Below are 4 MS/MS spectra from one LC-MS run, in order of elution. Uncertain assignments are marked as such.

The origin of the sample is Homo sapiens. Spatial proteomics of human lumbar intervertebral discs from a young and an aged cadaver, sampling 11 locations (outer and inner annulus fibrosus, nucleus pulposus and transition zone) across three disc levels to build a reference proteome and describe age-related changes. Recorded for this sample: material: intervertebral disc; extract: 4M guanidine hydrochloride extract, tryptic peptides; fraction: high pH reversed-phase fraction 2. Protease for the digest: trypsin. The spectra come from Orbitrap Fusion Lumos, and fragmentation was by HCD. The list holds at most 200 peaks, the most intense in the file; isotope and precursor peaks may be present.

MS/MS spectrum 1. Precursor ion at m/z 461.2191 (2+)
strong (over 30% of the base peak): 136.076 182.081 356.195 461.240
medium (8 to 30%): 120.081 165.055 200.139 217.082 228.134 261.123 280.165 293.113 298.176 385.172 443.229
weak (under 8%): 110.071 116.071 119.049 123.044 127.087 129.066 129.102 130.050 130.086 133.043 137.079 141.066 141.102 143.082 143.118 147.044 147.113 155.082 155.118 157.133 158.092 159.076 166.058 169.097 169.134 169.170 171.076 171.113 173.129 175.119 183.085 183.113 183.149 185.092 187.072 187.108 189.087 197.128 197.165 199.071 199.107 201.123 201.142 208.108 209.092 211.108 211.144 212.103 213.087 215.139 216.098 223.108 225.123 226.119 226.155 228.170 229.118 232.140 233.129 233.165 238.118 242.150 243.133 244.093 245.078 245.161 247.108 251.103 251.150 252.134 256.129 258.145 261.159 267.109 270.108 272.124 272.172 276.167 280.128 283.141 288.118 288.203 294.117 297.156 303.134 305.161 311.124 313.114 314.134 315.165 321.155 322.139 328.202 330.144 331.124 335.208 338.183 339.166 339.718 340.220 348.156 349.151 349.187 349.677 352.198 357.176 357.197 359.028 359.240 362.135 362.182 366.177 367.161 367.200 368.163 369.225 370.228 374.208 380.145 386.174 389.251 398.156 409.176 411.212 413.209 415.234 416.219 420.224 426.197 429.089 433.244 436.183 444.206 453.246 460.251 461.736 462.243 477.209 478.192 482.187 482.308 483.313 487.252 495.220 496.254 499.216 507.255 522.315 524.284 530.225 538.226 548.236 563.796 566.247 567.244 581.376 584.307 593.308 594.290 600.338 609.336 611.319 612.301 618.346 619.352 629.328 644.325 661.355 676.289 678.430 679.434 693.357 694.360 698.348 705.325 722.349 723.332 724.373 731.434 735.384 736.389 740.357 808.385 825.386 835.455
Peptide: NLQPASEY [0.98]
Backbone bonds with an ion: 6 of 7
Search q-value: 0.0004
Source protein: Fibronectin (FN1, P02751)
Location: 1055-1062
Organism: Homo sapiens
Measured neutral mass: 920.424 Da
Ion assignments:
356.195 b3
182.081 y1
136.076 imm(Y)
200.139 a2
293.113 y2-H2O
385.172 PASE internal
228.134 b2
328.202 a3
339.166 b3-NH3
297.156 QPA internal
256.129 PAS internal
566.247 y5
357.197 b3 M+1
238.118 PAS-H2O internal
453.246 b4
183.085 y1 M+1
137.079 imm(Y) M+1
676.289 y6-H2O
338.183 b3-H2O
548.236 y5-H2O
380.145 y3-H2O
270.108 ASE-H2O internal
740.357 b7
611.319 b6
524.284 b5
594.290 b6-NH3
723.332 b7-NH3
201.142 a2 M+1
294.117 y2-H2O M+1
386.174 PASE internal M+1
722.349 b7-H2O
288.118 ASE internal
398.156 y3
507.255 b5-NH3
311.124 y2
593.308 b6-H2O
211.108 b2-NH3

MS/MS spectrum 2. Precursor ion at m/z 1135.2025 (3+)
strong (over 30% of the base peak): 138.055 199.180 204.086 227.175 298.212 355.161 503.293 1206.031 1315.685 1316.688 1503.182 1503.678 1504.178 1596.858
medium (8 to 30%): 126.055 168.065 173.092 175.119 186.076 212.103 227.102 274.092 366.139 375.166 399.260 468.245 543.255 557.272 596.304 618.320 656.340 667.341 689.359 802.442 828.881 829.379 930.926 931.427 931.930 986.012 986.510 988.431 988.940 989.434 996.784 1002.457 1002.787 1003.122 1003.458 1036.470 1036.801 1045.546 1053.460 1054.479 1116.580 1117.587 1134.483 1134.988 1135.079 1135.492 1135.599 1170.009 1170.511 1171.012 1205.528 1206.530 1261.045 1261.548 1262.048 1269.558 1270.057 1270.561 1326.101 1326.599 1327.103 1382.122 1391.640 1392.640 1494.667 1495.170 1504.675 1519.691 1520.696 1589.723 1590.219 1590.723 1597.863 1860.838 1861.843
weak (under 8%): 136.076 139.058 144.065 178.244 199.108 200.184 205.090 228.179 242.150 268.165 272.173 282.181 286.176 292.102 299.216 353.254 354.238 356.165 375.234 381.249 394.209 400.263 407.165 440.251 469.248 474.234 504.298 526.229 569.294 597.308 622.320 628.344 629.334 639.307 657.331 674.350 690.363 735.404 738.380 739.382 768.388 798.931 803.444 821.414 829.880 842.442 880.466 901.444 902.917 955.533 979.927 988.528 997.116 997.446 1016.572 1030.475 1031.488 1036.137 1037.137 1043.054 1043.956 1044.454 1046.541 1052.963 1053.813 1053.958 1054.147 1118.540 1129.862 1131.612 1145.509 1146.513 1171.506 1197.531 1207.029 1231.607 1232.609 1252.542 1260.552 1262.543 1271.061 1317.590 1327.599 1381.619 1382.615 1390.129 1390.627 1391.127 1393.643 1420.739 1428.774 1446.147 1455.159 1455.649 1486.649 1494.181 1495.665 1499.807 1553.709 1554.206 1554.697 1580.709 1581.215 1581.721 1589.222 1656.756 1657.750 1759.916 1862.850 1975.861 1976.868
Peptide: IIATPEQLQAAYEDGFHQC[+57.0215]DAGWLADQTVR [0.99]
Backbone bonds with an ion: 24 of 29
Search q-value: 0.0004
Source protein: Aggrecan core protein (ACAN, P16112)
Location: 181-210
Organism: Homo sapiens
Measured neutral mass: 3402.586 Da
Ion assignments:
1503.678 y26 2+ M+1
1504.178 y26 2+ M+2
199.180 a2
227.175 b2
1503.182 y26 2+
503.293 y4
298.212 b3
1206.031 y21 2+ M+1
355.161 PEQ internal
1170.511 y20 2+ M+1
1206.530 y21 2+ M+2
1205.528 y21 2+
1326.599 y23 2+ M+1
931.427 y16 2+ M+1
1261.548 y22-NH3 2+ M+1
1116.580 y10
1504.675 y26 2+ M+3
988.940 y17 2+ M+1
1261.045 y22-NH3 2+
1170.009 y20 2+
930.926 y16 2+
1262.048 y22-NH3 2+ M+2
1171.012 y20 2+ M+2
1270.057 y22 2+ M+1
988.431 y17 2+
399.260 b4
1391.640 y12
689.359 y6
1327.103 y23 2+ M+2
1326.101 y23 2+
802.442 y7
931.930 y16 2+ M+2
1589.723 y28 2+ M+1
468.245 PEQL internal
596.304 PEQLQ internal
175.119 y1
1590.219 y28 2+ M+2
1860.838 y16
173.092 AT internal
1270.561 y22 2+ M+2
1269.558 y22 2+
1045.546 y9
1117.587 y10 M+1
1519.691 y13
1495.170 y26-NH3 2+ M+1
227.102 PE internal
1053.460 y18 2+ M+1
1494.667 y26-NH3 2+
1036.801 y27 3+ M+2
1392.640 y12 M+1
1520.696 y13 M+1
1036.470 y27 3+ M+1
828.881 y14 2+
1382.122 y24-NH3 2+ M+1
989.434 y17 2+ M+2
618.320 y5
829.379 y14 2+ M+1
1861.843 y16 M+1
667.341 PEQLQA internal
1590.723 y28 2+ M+3
1381.619 y24-NH3 2+
1231.607 y11
1382.615 y24-NH3 2+ M+2
1495.665 y26-NH3 2+ M+2
268.165 IAT-H2O internal
1589.222 y28 2+
1391.127 y24 2+ M+2
1862.850 y16 M+2
1327.599 y23 2+ M+3
1052.963 y18 2+
381.249 b4-H2O
1260.552 y22-H2O 2+
286.176 IAT internal
1554.697 y27 2+ M+2
1390.627 y24 2+ M+1
504.298 y4 M+1
1036.137 y27 3+
199.108 TP internal
1554.206 y27 2+ M+1
1207.029 y21 2+ M+3
228.179 b2 M+1
803.444 y7 M+1
356.165 PEQ internal M+1
1656.756 y14
299.216 b3 M+1
375.234 y3
1046.541 y9 M+1
1553.709 y27 2+
1976.868 y17 M+1
1975.861 y17
690.363 y6 M+1
1494.181 y26-H2O 2+
1581.215 y28-NH3 2+ M+1
200.184 a2 M+1
1232.609 y11 M+1
829.880 y14 2+ M+2
1657.750 y14 M+1
1043.956 y18-H2O 2+
1580.709 y28-NH3 2+
1390.129 y24 2+
1171.506 y20 2+ M+3
1262.543 y22-NH3 2+ M+3
1317.590 y23-NH3 2+
1446.147 y25-NH3 2+
597.308 PEQLQ internal M+1
1581.721 y28-NH3 2+ M+2
1393.643 y12 M+2
1053.958 y18 2+ M+2
469.248 PEQL internal M+1
1037.137 y27 3+ M+3
136.076 imm(Y)
1044.454 y18-H2O 2+ M+1
735.404 b7-H2O
988.528 y8
400.263 b4 M+1
979.927 y17-NH3 2+
242.150 QL internal
1271.061 y22 2+ M+3

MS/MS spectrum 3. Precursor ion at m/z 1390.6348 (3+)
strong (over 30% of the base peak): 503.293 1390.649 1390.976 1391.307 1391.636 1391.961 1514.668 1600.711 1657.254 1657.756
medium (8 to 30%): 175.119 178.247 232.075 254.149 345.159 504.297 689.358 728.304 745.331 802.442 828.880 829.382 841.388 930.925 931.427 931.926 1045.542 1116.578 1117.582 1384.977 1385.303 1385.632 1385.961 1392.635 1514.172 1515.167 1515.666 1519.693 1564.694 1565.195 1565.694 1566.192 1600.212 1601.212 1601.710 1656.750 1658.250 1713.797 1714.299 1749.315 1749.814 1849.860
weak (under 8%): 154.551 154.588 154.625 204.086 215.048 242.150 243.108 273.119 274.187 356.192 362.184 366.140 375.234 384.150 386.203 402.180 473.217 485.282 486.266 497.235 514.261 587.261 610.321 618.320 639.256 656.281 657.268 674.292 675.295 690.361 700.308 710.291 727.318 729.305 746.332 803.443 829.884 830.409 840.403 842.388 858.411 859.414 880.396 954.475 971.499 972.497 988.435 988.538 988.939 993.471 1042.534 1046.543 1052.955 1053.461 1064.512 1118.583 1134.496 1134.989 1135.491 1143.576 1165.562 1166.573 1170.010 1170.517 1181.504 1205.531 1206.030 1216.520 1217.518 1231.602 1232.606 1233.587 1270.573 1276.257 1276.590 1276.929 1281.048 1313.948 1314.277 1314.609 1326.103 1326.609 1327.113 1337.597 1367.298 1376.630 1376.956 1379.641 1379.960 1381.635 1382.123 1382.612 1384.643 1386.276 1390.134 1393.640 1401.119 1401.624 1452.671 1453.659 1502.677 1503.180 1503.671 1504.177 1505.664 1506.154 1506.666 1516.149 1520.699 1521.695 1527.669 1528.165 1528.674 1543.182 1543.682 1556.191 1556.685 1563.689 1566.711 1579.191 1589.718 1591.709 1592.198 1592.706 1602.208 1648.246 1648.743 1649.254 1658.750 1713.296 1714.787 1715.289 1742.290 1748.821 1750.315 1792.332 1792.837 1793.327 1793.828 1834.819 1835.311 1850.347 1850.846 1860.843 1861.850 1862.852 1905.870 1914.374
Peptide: AC[+57.0215]LQNSAIIATPEQLQAAYEDGFHQC[+57.0215]DAGWLADQTVR, carrying a sodium ion in place of a proton (+21.982 Da) at an undetermined site [0.90]
Source protein: Aggrecan core protein (ACAN, P16112)
Location: 174-210
Organism: Homo sapiens
Measured neutral mass: 4168.883 Da
Ion assignments:
503.293 y4
1514.668 y26 2+ M+1
1600.711 y28 2+ M+1
1657.756 y14 M+1
1601.212 y28 2+ M+2
1515.167 y26 2+ M+2
1116.578 y10
232.075 b2
1565.195 y27 2+ M+1
1656.750 y14
1600.212 y28 2+
930.925 y16 2+
931.427 y16 2+ M+1
1514.172 y26 2+
1565.694 y27 2+ M+2
828.880 y14 2+
1117.582 y10 M+1
1713.797 y30 2+ M+1
1515.666 y26 2+ M+3
1714.299 y30 2+ M+2
345.159 b3
1564.694 y27 2+
1045.542 y9
728.304 b7-NH3
829.382 y14 2+ M+1
1601.710 y28 2+ M+3
689.358 y6
802.442 y7
841.388 b8-NH3
1566.192 y27 2+ M+3
1749.814 y31 2+ M+2
1749.315 y31 2+ M+1
504.297 y4 M+1
931.926 y16 2+ M+2
745.331 b7
175.119 y1
1713.296 y30 2+
858.411 b8
1860.843 y16
1861.850 y16 M+1
1326.609 b24 2+ M+1
674.292 b6
1231.602 y11
618.320 y5
1793.327 y32 2+ M+2
1658.750 y14 M+2
473.217 b4
587.261 b5
1792.837 y32 2+ M+1
402.180 C[+57.0215]LQ internal
1592.198 b29 2+ M+1
1046.543 y9 M+1
1793.828 y32 2+ M+3
988.939 y17 2+ M+1
1714.787 y30 2+ M+3
1528.165 b27 2+ M+1
727.318 b7-H2O
1648.246 y29-NH3 2+
1134.989 y19 2+ M+1
829.884 y14 2+ M+2
859.414 b8 M+1
1528.674 b27 2+ M+2
1750.315 y31 2+ M+3
242.150 LQ internal
971.499 b9
375.234 y3
803.443 y7 M+1
1134.496 y19 2+
1592.706 b29 2+ M+2
657.268 b6-NH3
1505.664 y26-NH3 2+
1506.154 y26-NH3 2+ M+1
1591.709 b29 2+
1206.030 y21 2+ M+1
1326.103 b24 2+
1862.852 y16 M+2
1748.821 y31 2+
486.266 y4-NH3
1170.010 y20 2+
840.403 b8-H2O
1527.669 b27 2+
1170.517 y20 2+ M+1
842.388 b8-NH3 M+1
988.435 y17 2+
656.281 b6-H2O
1042.534 b10
1792.332 y32 2+
1118.583 y10 M+2
1052.955 y18 2+
690.361 y6 M+1
1232.606 y11 M+1
954.475 b9-NH3
356.192 LQN internal
1135.491 y19 2+ M+2
1384.643 p-H2O 3+
1556.685 y27-NH3 2+ M+1
1648.743 y29-NH3 2+ M+1
972.497 b9 M+1
746.332 b7 M+1
1649.254 y29-NH3 2+ M+2
1556.191 y27-NH3 2+
386.203 NSAI internal
1381.635 b25-NH3 2+
1327.113 b24 2+ M+2
243.108 QN internal
675.295 b6 M+1
729.305 b7-NH3 M+1
273.119 NSA internal
485.282 y4-H2O
1205.531 y21 2+
1506.666 y26-NH3 2+ M+2
1053.461 y18 2+ M+1
1143.576 b11
274.187 y2

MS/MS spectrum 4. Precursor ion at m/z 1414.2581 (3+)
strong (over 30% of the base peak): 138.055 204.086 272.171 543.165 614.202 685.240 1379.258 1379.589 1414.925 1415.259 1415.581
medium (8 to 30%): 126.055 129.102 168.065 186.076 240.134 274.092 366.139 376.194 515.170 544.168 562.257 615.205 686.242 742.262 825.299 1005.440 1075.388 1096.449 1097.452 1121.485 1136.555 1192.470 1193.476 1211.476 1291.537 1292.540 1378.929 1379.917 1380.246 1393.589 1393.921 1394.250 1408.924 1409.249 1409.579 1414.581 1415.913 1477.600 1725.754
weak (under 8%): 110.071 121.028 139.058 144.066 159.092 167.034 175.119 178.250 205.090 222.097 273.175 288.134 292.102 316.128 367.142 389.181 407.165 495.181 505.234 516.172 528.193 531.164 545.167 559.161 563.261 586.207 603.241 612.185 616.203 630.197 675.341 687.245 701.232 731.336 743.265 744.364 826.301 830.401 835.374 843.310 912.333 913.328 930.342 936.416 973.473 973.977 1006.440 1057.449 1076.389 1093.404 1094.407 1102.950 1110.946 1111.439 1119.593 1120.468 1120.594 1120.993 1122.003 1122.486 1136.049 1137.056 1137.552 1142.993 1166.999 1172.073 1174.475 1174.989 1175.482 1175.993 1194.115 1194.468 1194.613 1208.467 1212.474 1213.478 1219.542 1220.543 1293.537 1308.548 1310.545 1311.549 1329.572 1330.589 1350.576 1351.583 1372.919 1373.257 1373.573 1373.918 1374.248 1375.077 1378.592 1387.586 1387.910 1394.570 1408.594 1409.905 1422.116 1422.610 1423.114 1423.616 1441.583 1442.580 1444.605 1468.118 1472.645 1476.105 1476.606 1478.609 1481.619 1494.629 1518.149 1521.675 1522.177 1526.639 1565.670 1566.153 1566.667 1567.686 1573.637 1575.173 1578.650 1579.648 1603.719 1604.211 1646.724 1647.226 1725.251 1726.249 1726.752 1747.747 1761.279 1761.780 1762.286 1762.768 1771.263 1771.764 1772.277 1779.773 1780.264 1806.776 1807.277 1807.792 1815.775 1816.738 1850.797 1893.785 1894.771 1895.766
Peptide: C[+39.9949]FDHAAGTSYVVGETWEKPYQGWM[+15.9949]MVDC[+57.0215]TC[+57.0215]LGEGSGR [0.50]; C[+39.9949]FDHAAGTSYVVGETWEKP[+15.9949]YQGWMMVDC[+57.0215]TC[+57.0215]LGEGSGR [0.10]; C[+39.9949]FDHAAGTSYVVGETWEKPYQGW[+15.9949]MMVDC[+57.0215]TC[+57.0215]LGEGSGR [0.05]
Measured neutral mass: 4239.752 Da
Ion assignments (top candidate):
543.165 b4
614.202 b5
685.240 b6
515.170 a4
1192.470 b11
1291.537 b12
376.194 y4
1096.449 y10
562.257 y6
1193.476 b11 M+1
1292.540 b12 M+1
1211.476 y11
544.168 b4 M+1
615.205 b5 M+1
742.262 b7
686.242 b6 M+1
1075.388 b10-H2O
825.299 b8-H2O
1097.452 y10 M+1
1477.600 b14
1212.474 y11 M+1
1093.404 b10
110.071 imm(H)
516.172 a4 M+1
843.310 b8
1373.573 y23-H2O 2+
675.341 y7
175.119 y1
159.092 imm(W)
586.207 a5
1293.537 b12 M+2
1310.545 y12
835.374 y8
936.416 y9
743.265 b7 M+1
1893.785 b17
930.342 b9
912.333 b9-H2O
1578.650 b15
1076.389 b10-H2O M+1
1311.549 y12 M+1
1441.583 y13
505.234 y5
1565.670 y27-H2O 2+
1478.609 b14 M+1
1579.648 b15 M+1
826.301 b8-H2O M+1
1213.478 y11 M+2
1094.407 b10 M+1
913.328 b9-H2O M+1
687.245 b6 M+2
616.203 b5 M+2
563.261 y6 M+1
545.167 b4 M+2
1442.580 y13 M+1
389.181 PYQ internal